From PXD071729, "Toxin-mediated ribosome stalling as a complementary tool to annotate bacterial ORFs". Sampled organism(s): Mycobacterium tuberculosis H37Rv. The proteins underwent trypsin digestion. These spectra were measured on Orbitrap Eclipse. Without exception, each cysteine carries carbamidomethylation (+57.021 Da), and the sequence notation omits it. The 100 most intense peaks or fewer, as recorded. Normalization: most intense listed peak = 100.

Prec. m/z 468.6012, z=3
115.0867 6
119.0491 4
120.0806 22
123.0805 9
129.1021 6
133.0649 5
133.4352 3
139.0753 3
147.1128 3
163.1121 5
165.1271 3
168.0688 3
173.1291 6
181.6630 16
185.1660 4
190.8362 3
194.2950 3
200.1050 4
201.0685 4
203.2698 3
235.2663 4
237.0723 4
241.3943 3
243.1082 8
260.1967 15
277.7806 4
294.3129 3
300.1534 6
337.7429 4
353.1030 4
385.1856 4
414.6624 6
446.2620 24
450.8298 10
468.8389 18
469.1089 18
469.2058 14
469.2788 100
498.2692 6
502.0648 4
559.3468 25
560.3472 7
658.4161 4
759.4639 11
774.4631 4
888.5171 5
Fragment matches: 147.1128 is y1 | 260.1967 is y2 | 446.2620 is y4 | 559.3468 is y5 | 658.4161 is y6 | 759.4639 is y7 | 385.1856 is b4 | 498.2692 is b5 | 129.1021 is y1-18 | 888.5171 is y8-18 | 115.0867 is a2 | 243.1082 is internal NQ | 120.0806 is Imm-F | 560.3472 is y5 iso1
Peptide: AANQLFTVLGELK (99%)
Modifications: none; Elemental formula: C64H106N16O19; Share of listed intensity explained: 34%; From protein: Probable conserved ATP-binding protein ABC transporter (Rv3197, O53343); Species: Mycobacterium tuberculosis